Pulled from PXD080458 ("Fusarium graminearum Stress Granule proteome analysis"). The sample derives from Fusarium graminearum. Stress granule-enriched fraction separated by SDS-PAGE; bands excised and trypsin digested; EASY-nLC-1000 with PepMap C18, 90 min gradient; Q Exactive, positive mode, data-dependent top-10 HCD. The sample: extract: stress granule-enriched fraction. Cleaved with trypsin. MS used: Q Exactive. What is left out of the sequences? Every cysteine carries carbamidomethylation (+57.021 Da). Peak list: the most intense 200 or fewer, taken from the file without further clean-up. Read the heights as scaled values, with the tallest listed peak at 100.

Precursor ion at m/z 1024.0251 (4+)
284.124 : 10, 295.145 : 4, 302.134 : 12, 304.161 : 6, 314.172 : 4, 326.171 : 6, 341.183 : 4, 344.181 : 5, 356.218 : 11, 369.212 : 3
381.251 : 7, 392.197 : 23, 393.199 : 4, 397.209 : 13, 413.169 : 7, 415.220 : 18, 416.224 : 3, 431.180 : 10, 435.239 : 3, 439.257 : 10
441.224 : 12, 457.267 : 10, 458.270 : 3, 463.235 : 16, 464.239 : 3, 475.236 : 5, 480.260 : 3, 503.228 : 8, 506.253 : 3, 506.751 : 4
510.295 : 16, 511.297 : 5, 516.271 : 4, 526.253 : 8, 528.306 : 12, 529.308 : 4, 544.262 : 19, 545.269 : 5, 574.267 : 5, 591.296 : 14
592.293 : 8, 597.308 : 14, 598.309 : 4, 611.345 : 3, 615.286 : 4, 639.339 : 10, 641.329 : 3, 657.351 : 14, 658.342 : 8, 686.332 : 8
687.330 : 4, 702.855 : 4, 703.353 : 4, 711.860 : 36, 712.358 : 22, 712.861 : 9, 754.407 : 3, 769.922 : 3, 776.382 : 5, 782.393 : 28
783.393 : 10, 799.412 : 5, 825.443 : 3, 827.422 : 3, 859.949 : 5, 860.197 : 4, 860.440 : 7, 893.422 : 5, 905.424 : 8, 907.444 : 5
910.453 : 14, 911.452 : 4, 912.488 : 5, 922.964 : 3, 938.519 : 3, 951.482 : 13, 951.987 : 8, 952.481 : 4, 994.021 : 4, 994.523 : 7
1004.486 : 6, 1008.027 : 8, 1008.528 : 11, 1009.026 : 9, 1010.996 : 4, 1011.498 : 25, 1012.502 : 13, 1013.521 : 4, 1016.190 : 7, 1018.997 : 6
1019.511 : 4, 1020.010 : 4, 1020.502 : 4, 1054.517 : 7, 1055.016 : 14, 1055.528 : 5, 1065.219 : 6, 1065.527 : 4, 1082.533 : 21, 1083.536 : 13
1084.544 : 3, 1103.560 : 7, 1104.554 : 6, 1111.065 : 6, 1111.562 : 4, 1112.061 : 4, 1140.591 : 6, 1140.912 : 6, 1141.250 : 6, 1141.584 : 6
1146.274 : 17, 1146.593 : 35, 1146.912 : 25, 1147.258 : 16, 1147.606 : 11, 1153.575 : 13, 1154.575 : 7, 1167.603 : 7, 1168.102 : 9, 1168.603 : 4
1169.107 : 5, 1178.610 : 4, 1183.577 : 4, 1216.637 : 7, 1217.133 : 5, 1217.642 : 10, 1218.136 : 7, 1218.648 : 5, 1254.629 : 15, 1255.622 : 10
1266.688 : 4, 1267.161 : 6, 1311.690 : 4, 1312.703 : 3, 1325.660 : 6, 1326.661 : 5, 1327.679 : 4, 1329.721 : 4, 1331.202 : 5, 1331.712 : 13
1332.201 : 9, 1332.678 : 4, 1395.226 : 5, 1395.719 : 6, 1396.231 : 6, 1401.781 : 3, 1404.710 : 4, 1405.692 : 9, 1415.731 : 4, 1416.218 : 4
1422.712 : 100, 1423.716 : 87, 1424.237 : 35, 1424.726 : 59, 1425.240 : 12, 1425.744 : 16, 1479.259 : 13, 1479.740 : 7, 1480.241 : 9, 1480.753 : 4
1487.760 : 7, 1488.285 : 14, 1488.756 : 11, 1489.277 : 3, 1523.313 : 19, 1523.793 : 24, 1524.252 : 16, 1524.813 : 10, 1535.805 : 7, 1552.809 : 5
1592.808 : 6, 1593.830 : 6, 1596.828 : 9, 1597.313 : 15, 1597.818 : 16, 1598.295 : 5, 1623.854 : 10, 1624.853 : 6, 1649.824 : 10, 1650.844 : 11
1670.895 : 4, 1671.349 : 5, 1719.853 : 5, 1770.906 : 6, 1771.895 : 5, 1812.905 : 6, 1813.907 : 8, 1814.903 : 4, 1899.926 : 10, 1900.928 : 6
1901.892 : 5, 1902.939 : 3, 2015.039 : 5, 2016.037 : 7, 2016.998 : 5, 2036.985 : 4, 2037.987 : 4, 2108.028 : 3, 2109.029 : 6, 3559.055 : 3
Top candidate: IIETAEPFFAQGQEVVLIAHSYGGIPATAATQGQGVHER, 99%
Modified residues: none; From protein: Uncharacterized protein (MDCFG202_LOCUS51025, A0A8H3JUD4); Species: Gibberella zeae; Stretches of unproven order: I1-E3, Q11-G12, G33-Q34, G35-V36, E38-R39
Assignments:
ion	m/z
y2	304.161
y3	441.224
y5	597.308
y7	782.393
y8	910.453
y9	1011.498
y9^2	506.253
y10	1082.533
y11	1153.575
y12	1254.629
y13	1325.660
y14	1422.712
y14^2	711.860
y15	1535.805
y16	1592.808
y17	1649.824
y18	1812.905
y19	1899.926
y20	2036.985
y20^2	1018.997
y21	2108.028
y21^2	1054.517
y21^3	703.353
y22^2	1111.065
y23^2	1167.603
y25^2	1266.688
y26^2	1331.202
y27^2	1395.226
y29^2	1487.760
y30^2	1523.313
y31^2	1596.828
y33^3	1146.274
b3	356.218
b4	457.267
b5	528.306
b6	657.351
b7	754.407
y8-NH3	893.422
y10-NH3	1065.527
y14-H2O	1404.710
y14-NH3	1405.692
y14-H2O^2	702.855
y29-NH3^2	1479.259
b4-H2O	439.257
b5-H2O	510.295
b6-H2O	639.339
precursor-H2O^4	1019.511
internal ETA-H2O	284.124
internal FF	295.145
internal ETA	302.134
internal IET-H2O	326.171
internal PATA	341.183
internal IET	344.181
internal PFF	392.197
internal IETA	415.220
internal ETAE	431.180
internal PFFA	463.235
internal PFFAQ	591.296
internal PFF+i	393.199
internal IETA+i	416.224
b4+i	458.270
internal PFFA+i	464.239
b5-H2O+i	511.297
b5+i	529.308
y5+i	598.309
y14^2+i	712.358
y14^2+2i	712.861
y7+i	783.393
y8+i	911.452
y9+i	1012.502
y21^2+i	1055.016
y10+i	1083.536
y10+2i	1084.544
y22^2+i	1111.562
y22^2+2i	1112.061
y11+i	1154.575
y23^2+i	1168.102
y23^2+2i	1168.603
y23^2+3i	1169.107
y12+i	1255.622
y13+i	1326.661
y26^2+i	1331.712
y27^2+i	1395.719
y27^2+2i	1396.231
y14+i	1423.716
y14+2i	1424.726
y18+i	1813.907
y18+2i	1814.903
y19+i	1900.928
y20+i	2037.987
y21+i	2109.029